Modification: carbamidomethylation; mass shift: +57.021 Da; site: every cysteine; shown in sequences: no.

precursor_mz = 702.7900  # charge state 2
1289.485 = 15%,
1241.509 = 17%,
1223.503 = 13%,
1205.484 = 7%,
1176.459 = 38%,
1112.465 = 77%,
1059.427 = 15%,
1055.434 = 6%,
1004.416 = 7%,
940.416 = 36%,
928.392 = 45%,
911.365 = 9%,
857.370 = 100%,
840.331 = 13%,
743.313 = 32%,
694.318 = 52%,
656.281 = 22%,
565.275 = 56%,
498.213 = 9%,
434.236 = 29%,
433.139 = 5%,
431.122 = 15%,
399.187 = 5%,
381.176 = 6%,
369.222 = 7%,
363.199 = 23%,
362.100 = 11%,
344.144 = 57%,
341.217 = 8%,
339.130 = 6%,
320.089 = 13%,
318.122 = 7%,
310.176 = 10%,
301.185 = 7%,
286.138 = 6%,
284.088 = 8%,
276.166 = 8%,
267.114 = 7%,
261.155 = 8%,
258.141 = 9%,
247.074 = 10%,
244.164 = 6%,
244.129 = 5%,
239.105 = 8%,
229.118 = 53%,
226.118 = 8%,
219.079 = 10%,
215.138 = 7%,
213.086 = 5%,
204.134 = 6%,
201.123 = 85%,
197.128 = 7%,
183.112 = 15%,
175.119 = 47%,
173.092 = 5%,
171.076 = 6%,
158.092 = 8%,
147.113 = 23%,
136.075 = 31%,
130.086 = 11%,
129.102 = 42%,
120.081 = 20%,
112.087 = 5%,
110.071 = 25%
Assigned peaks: [(112.087, "imm R-NH3"), (136.075, "imm Y"), (158.092, "y_1-NH3"), (175.119, "y_1"), (201.123, "a_2"), (229.118, "b_2"), (276.166, "y_2"), (286.138, "b_3"), (320.089, "int. GDM[Oxidation]"), (363.199, "y_3"), (434.236, "y_4"), (565.275, "y_5"), (694.318, "y_6"), (940.416, "y_8-CH4SO"), (1004.416, "y_8"), (1112.465, "y_10-CH4SO"), (1176.459, "y_10"), (1241.509, "y_11-CH4SO")]
Best match: VEGDM[Oxidation]YEMASTR, 99%
Formula: C56H89N15O23S2; Matched intensity: 47%; Backbone bonds with an ion: 9 of 11; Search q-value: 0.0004; Order taken from the database: V1-E2, M5-Y6

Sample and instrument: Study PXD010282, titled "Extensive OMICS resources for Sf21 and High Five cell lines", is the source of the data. Species in the dataset: Spodoptera frugiperda and Trichoplusia ni. Sample details: strain: Sf21; material: cells; extract: tryptic peptides, high pH reversed-phase prefractionated; method: MaxQuant Andromeda peak list, HCD FTMS. Protein cleavage by trypsin. Charge deconvolution was applied to those fragments whose charge was readable.